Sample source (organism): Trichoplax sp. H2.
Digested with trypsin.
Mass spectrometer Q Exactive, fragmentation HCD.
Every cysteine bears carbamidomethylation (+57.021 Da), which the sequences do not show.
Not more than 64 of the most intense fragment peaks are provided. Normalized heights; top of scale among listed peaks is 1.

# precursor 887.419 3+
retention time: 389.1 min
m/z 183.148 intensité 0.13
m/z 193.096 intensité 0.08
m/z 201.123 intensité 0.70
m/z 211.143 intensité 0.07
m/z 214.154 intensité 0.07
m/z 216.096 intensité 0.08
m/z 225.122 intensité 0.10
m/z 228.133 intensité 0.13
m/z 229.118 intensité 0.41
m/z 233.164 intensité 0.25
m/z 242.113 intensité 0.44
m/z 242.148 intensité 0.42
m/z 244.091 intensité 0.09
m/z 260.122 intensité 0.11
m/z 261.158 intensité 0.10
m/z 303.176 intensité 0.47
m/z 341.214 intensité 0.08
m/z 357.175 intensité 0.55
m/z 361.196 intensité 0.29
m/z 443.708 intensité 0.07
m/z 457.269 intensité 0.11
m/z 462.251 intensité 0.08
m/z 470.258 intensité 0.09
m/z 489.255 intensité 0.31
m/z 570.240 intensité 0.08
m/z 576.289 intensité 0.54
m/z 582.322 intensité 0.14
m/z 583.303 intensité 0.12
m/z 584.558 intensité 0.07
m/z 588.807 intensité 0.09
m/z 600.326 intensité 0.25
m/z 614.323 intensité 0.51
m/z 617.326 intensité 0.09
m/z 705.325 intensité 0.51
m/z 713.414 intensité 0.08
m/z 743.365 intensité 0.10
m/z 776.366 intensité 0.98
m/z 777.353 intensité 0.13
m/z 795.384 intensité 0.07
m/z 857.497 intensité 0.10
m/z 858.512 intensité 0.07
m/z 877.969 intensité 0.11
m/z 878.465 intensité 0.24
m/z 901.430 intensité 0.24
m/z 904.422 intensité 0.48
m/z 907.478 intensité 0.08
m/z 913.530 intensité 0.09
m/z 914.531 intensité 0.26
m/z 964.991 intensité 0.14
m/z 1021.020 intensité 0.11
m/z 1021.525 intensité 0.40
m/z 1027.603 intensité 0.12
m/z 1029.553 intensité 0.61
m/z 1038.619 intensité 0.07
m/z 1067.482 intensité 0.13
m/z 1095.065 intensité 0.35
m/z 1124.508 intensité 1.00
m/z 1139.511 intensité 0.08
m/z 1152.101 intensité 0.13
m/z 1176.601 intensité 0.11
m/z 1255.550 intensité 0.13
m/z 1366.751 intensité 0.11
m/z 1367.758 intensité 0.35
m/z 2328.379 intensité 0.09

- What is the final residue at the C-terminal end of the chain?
  That is arginine (R).

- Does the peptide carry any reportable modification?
  No modifications to list.

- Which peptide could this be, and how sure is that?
  1. TSAINLLANTYDQMGYQAESGAWR (almost certain)

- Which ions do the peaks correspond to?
  361.196  y2
489.255  y4
576.289  y5
705.325  y6
776.366  y7
904.422  y8
1067.482  y9
1124.508  y10
1255.550  y11
260.122  b3
600.326  b6
713.414  b7
443.708  y8-H2O²⁺
242.113  b3-H2O
582.322  b6-H2O
583.303  b6-NH3
216.096  internal SGA
341.214  internal INL

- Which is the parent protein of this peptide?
  Metallo-beta-lactamase domain-containing protein (TRIADDRAFT_37642, B3RTI2, Trichoplax adhaerens), residues 505 to 528.

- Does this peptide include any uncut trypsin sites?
  Missed sites: 0.